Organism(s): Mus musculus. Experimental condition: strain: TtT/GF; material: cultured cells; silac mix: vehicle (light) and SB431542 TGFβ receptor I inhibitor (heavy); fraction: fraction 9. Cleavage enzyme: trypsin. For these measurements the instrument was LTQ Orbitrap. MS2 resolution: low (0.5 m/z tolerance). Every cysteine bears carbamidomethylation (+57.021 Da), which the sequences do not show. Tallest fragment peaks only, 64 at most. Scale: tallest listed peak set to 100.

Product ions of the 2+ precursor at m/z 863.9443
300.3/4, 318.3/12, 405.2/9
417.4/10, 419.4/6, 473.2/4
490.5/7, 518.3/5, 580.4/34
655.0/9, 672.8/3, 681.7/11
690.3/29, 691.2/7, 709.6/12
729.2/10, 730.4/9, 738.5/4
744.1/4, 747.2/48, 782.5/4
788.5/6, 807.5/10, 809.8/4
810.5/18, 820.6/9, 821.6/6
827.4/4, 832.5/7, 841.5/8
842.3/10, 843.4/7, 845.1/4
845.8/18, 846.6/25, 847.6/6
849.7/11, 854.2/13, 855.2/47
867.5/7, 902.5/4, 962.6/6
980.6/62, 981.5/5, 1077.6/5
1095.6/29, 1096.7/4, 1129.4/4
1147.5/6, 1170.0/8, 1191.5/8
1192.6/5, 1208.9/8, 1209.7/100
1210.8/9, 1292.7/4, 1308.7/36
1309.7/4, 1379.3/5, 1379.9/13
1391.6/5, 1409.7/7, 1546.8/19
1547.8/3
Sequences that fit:
1. YAIAVNDLGTEYVHR(+6.02) (confidence 99%)
Mods: a heavy SILAC label on R15
Monoisotopic mass: 1725.8782 Da
Mass error: -2.4 ppm
Share of listed intensity explained: 71%
Bonds covered: 14 of 14
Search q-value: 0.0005
From protein: Glutaminase kidney isoform, mitochondrial (Gls, D3Z7P3)
Measured neutral mass: 1725.874 Da
Residues whose order the peaks leave open: none
Fragment annotation:
* 300.3 = y2-18
* 318.3 = y2
* 417.4 = y3
* 419.4 = b4
* 490.5 = a5
* 518.3 = b5
* 580.4 = y4
* 655.0 = y11^2
* 681.7 = y12-18^2
* 690.3 = y12^2
* 709.6 = y5
* 747.2 = y13^2
* 782.5 = y14^2
* 810.5 = y6
* 832.5 = a8
* 855.2 = precursor-18^2
* 867.5 = y7
* 962.6 = y8-18
* 980.6 = y8
* 981.5 = y8 iso1
* 1077.6 = y9-18
* 1095.6 = y9
* 1096.7 = y9 iso1
* 1147.5 = b11
* 1209.7 = y10
* 1210.8 = y10 iso1
* 1292.7 = b12-18
* 1308.7 = y11
* 1309.7 = y11 iso1
* 1379.9 = y12
* 1409.7 = b13
* 1546.8 = b14
* 1547.8 = b14 iso1